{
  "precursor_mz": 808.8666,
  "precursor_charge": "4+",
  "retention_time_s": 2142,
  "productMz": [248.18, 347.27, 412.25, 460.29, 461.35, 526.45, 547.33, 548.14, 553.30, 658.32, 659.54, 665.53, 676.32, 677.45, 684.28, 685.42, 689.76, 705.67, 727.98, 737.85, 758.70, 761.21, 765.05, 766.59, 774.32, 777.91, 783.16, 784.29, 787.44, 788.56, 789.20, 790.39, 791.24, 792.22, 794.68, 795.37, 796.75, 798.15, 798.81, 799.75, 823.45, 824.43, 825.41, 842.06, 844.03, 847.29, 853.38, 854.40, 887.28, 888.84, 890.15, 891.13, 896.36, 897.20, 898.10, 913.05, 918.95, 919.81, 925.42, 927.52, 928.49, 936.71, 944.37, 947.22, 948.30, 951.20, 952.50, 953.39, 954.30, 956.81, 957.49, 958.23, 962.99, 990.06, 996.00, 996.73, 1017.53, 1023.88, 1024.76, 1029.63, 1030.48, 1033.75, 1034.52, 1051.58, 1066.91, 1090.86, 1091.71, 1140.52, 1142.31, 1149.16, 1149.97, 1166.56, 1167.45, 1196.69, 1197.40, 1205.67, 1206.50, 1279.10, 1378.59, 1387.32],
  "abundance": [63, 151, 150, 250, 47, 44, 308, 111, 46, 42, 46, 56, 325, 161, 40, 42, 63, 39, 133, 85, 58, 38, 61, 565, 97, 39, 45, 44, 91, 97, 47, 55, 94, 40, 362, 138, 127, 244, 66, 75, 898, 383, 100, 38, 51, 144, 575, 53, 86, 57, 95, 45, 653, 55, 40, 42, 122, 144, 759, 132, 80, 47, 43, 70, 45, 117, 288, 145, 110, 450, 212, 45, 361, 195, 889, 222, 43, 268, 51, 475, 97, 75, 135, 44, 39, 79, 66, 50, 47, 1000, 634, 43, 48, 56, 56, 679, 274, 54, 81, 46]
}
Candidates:
  KEWLSNRDEDQDEEEYDDIFESLVTK - 99%
Molecular formula: C139H206N34O55; Error: +0.2 ppm; Measured neutral mass: 3231.437 Da; Order not shown by the fragments: K1-E13, T25-K26
Labelled peaks:
248.18: y2+ +TK
347.27: y3+ +V
460.29: y4+ +L
547.33: y5+ +S
676.32: y6+ +E
823.45: y7+ +F
412.25: y7++
1051.58: y9+ +DI
1166.56: y10+ +D
794.68: y13++ +EEY
952.50: b15++
727.98: b17+++ +YD
1149.16: b18++ +D
766.59: b18+++
1205.67: b19++ +I
1279.10: b20++ +F
853.38: b20+++
925.42: b22+++ +ES
962.99: b23+++ +L
996.00: b24+++ +V
658.32: y6-H2O+
896.36: b21+++ or b7-H2O+
461.35: y4+ 13C
548.14: y5+ 13C
677.45: y6+ 13C
824.43: y7+ 13C

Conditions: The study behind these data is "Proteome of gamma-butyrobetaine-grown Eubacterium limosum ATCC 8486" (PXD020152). Sample from Eubacterium limosum. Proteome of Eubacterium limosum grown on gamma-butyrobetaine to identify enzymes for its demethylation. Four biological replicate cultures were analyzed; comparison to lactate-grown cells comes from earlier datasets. Sample details: strain: ATCC 8486; genome: CP019962.1; material: cells; treatment: gamma-butyrobetaine as growth substrate; dose: 50 mM; medium: defined anaerobic low salt medium. Protease used: trypsin. The peptides were measured on Orbitrap Fusion. Low-resolution MS/MS; allow 0.5 m/z on fragment masses.